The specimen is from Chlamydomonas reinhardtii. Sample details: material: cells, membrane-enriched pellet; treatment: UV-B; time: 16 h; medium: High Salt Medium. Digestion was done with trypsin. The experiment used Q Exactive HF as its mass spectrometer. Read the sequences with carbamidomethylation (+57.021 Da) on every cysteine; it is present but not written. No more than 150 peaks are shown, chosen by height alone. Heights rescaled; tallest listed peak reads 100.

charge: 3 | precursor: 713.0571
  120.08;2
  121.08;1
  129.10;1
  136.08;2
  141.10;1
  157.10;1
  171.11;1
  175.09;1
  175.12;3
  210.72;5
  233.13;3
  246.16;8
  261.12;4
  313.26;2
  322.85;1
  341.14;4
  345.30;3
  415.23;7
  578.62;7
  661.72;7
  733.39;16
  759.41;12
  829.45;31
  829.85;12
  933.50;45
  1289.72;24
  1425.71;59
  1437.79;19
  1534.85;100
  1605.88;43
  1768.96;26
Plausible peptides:
* ALSPYAPPLMRPLLANADAR (fairly confident)
PTMs: none | Formula: C96H157N27O26S | Theoretical neutral mass: 2136.1514 Da | Intensity explained: 59% | Cleavages seen: 7 of 19 | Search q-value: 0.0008 | Protein: Peptidase M20 dimerisation domain-containing protein (CHLRE_12g508500v5, A8IKB4) | Position in protein: 307-326 | Organism: Chlamydomonas reinhardtii | Precursor neutral mass: 2136.149 Da | Residues whose order the peaks leave open: A1-S3, P8-D18
Annotation:
1534.85: y14
933.50: y17++
1605.88: y15
1768.96: y16
1437.79: y13
759.41: y14-NH3++
246.16: y2
261.12: int PY
175.12: y1
233.13: int PY-CO
136.08: Y immonium